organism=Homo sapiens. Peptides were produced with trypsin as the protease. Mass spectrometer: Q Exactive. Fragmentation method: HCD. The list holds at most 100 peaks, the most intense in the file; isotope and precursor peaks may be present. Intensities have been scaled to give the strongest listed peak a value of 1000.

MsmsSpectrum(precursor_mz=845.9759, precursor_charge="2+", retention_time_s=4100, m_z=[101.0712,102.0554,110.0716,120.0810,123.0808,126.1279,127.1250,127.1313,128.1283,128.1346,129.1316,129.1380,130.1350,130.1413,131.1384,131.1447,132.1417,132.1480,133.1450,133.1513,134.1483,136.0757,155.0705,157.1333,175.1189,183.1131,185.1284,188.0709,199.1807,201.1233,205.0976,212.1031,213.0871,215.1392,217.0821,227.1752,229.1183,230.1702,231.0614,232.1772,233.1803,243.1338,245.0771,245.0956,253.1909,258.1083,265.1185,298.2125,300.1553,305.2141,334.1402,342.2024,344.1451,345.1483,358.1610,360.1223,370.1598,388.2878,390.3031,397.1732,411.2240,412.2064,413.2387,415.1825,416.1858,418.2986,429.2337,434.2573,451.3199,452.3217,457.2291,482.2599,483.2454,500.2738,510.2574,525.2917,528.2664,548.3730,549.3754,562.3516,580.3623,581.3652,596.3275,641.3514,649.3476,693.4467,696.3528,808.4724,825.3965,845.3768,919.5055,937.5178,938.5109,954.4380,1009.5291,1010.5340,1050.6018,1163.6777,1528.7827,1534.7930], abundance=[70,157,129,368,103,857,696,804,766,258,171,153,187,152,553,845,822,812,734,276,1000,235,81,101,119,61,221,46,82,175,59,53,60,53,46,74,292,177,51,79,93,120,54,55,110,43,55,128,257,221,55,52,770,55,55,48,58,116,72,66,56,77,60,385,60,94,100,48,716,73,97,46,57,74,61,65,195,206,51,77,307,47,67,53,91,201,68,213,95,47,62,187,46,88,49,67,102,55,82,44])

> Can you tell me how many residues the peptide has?
It contains 12 residues.

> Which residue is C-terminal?
Lysine, K.

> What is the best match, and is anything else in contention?
1. LDDLALLEDLEK[+304.2071] (confidence 0.99)

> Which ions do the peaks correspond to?
reporter (134.1483) | reporter (126.1279) | reporter (131.1447) | reporter (132.1417) | reporter (132.1480) | reporter (127.1313) | b3 (344.1451) | reporter (128.1283) | reporter (133.1450) | y1 (451.3199) | reporter (127.1250) | reporter (131.1384) | internal DDLA (415.1825) | y2 (580.3623) | b2 (229.1183) | reporter (133.1513) | reporter (128.1346) | internal DLA (300.1553) | tag ion (305.2141) | y4 (808.4724) | y3 (693.4467) | b5 (528.2664) | reporter (130.1350) | y5 (937.5178) | a2 (201.1233) | reporter (129.1316) | E immonium (102.0554) | reporter (129.1380) | reporter (130.1413) | internal LAL (298.2125) | y6 (1050.6018) | a4 (429.2337) | b4 (457.2291) | y2-H2O (562.3516) | a5 (500.2738) | y1 isotope (452.3217) | y5-H2O (919.5055) | b5-H2O (510.2574) | internal DDLA isotope (416.1858) | internal DLAL (413.2387) | b3 isotope (345.1483) | internal LED (358.1610) | y7 (1163.6777) | b6 (641.3514) | y2 isotope (581.3652)